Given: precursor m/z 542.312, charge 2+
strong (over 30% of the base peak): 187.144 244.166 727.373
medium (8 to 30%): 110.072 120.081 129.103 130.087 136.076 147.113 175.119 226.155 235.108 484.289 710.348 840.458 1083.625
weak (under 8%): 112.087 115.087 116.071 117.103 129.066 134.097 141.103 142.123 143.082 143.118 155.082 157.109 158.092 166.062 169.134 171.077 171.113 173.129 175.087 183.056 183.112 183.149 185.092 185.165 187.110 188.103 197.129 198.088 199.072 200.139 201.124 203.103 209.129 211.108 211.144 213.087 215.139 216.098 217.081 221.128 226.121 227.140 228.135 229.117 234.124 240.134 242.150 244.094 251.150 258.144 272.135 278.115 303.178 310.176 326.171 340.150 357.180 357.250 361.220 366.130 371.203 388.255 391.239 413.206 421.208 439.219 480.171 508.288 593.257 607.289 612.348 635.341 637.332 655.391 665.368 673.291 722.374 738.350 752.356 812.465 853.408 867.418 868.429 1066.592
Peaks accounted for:
147.113	y1+ +K
244.166	y2+ +P
357.250	y3+ +L
272.135	b2+ +RD
371.203	b3+ +V
484.289	b4+ +L
612.348	b5+ +Q
727.373	b6+ +D
840.458	b7+ +L
129.103	y1-H2O+
130.087	y1-NH3+
226.155	y2-H2O+
227.140	y2-NH3+
710.348	b6-NH3+
812.465	a7+
326.171	int DLP
357.180	int LQD
112.087	imm R-NH3
Interpretation: RDVLQDLPK
Confidence: 99%
Chemical formula: C47H82N14O15; Theoretical neutral mass: 1082.6084 Da; Matched intensity: 47%; Observed mass: 1082.609 Da

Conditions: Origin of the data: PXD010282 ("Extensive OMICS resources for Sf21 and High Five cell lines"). Species in the dataset: Spodoptera frugiperda and Trichoplusia ni. The sample: strain: Sf21; material: cells; extract: tryptic peptides, high pH reversed-phase prefractionated; method: MaxQuant Andromeda peak list, HCD FTMS. Digestion enzyme: trypsin. Processing: isotope clusters collapsed and converted to charge 1; other peaks left as measured.